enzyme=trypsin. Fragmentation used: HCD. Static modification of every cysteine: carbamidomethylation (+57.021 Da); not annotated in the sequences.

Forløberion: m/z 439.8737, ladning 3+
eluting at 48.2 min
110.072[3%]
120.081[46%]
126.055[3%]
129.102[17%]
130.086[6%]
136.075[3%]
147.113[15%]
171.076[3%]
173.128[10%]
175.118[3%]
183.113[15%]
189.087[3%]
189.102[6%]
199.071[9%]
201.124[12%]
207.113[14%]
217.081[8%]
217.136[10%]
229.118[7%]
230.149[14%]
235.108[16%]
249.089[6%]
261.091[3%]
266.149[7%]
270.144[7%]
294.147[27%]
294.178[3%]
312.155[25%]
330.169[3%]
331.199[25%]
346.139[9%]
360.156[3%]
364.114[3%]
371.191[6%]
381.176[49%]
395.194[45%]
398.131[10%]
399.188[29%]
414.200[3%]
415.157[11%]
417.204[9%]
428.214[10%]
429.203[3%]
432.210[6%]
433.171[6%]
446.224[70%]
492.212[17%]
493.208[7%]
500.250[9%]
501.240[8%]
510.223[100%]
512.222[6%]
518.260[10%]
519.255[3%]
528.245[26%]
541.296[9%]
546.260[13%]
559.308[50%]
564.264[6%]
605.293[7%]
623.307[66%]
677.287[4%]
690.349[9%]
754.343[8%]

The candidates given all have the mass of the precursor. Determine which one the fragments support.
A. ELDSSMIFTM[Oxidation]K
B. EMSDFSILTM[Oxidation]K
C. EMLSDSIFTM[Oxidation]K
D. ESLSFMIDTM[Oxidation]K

Answer: D (ESLSFMIDTM[Oxidation]K). Matched b and y ions per candidate: 3 for A, 4 for B, 5 for C and 11 for D.

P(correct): 99%
Fragment annotation: 120.08: imm(F), 129.10: y1-H2O+, 130.09: y1-NH3+, 147.11: y1+, 173.13: internal SL-CO, 183.11: internal SL-H2O, 189.09: a2+, 199.07: b2-H2O+, 201.12: internal SL, 207.11: internal SF-CO, 217.08: b2+, 229.12: internal ID, 230.15: y2-CH4SO+, 235.11: internal SF, 249.09: internal TM[Oxidation], 294.15: y2+, 312.16: y5++, 330.17: b3+, 331.20: y3-CH4SO+, 360.16: internal MID, 364.11: internal DTM[Oxidation], 395.19: y3+, 399.19: b4-H2O+, 417.20: b4+, 446.22: y4-CH4SO+, 492.21: y4-H2O+, 510.22: y4+, 546.26: b5-H2O+, 559.31: y5-CH4SO+, 564.26: b5+, 605.29: y5-H2O+, 623.31: y5+, 677.29: b6-H2O+, 690.35: y6-CH4SO+, 754.34: y6+